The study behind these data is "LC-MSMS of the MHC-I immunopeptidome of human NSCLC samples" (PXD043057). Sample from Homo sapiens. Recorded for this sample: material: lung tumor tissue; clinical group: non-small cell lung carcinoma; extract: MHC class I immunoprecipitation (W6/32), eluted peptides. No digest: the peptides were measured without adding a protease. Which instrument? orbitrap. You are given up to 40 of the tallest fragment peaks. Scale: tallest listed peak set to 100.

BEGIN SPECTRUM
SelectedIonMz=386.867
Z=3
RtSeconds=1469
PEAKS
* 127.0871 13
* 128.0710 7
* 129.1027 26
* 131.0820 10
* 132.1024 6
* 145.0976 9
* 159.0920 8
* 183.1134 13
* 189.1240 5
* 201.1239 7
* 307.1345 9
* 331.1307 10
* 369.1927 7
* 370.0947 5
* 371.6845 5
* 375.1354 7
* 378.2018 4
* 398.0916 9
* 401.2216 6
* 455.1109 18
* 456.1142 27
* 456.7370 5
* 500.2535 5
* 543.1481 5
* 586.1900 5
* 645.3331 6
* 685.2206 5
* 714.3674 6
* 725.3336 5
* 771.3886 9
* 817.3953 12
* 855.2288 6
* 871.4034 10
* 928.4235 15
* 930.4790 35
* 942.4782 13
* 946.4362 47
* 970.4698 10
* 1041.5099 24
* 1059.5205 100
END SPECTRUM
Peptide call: VEERGRNEGL
P(correct): 99%
PTMs: none | Monoisotopic mass: 1157.5789 Da | Matched intensity: 41% | Backbone bonds with an ion: 6 of 9 | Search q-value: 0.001 | Source protein: Triple functional domain protein (TRIO, O75962) | Location: 1830-1839 | Taxon: Homo sapiens | Residues the ladder does not order: G5-E8
Ion assignments: {"y(1)": 132.1024, "y(2)": 189.1240, "a(2)": 201.1239, "y(7)(2+)": 401.2216, "y(8)-18(2+)": 456.7370, "y(6)": 645.3331, "y(8)": 930.4790, "a(8)": 942.4782, "b(8)": 970.4698, "y(9)-18": 1041.5099, "y(9)": 1059.5205}